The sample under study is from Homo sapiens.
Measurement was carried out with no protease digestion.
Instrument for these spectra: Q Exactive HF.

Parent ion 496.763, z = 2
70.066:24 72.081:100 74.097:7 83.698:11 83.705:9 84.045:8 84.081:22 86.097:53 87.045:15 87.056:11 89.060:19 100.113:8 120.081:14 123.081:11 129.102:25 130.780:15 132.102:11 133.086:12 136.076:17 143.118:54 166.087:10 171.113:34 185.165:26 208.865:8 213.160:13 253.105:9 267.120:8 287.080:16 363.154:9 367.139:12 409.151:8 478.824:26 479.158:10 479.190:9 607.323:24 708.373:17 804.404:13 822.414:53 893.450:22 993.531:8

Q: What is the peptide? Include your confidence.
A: VANTMRTSL
Reliability: 99%
Runners-up: none

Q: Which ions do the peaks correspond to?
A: 72.081 [immonium V], 86.097 [immonium L/I], 87.056 [immonium N], 132.102 [y1+], 143.118 [a2+], 171.113 [b2+], 607.323 [y5+], 708.373 [y6+], 804.404 [y7-H2O+], 822.414 [y7+], 893.450 [y8+]